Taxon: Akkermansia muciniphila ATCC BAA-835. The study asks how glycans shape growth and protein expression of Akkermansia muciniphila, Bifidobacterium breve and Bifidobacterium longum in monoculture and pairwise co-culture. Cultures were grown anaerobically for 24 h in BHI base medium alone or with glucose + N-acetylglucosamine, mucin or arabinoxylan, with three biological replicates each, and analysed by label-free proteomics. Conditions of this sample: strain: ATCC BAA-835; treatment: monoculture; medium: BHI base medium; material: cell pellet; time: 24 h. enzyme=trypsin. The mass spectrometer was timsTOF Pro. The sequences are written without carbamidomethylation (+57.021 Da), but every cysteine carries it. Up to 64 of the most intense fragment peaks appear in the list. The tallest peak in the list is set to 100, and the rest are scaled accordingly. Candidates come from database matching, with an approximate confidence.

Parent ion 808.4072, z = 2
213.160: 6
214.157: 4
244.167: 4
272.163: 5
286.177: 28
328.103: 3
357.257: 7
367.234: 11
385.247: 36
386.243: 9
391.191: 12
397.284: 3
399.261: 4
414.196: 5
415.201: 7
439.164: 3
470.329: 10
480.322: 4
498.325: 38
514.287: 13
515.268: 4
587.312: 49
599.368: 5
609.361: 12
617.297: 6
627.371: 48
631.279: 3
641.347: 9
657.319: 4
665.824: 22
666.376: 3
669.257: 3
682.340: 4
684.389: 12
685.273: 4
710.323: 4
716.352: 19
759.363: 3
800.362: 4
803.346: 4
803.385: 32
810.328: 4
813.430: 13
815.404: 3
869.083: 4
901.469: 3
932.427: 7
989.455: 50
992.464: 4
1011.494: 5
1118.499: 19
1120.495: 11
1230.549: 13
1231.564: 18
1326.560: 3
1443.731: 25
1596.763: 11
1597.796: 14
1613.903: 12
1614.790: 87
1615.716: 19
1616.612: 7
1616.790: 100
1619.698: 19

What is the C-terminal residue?
Arginine (R)

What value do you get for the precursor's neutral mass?
First m/z − 1.00728, then × 2: 1614.800 Da.

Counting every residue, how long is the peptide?
15 residues long.

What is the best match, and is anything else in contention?
TAIVLEGESEPVSER
P(correct): 0.99

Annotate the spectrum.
[(213.160, "internal IV"), (286.177, "b3"), (367.234, "b4-H2O"), (385.247, "b4"), (391.191, "y3"), (470.329, "a5"), (480.322, "b5-H2O"), (498.325, "b5"), (587.312, "y5"), (609.361, "b6-H2O"), (627.371, "b6"), (657.319, "y12-NH3++"), (665.824, "y12++"), (666.376, "b7-H2O"), (684.389, "b7"), (716.352, "y6"), (803.385, "y7"), (813.430, "b8"), (932.427, "y8"), (989.455, "y9"), (1011.494, "b10-H2O"), (1118.499, "y10"), (1231.564, "y11"), (1443.731, "y13")]

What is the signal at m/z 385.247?
That peak, m/z 385.247, is b4: the first 4 residues (TAIV), charge 1+.

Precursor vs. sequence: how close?
Computed m/z 808.4123, giving -6.3 ppm error.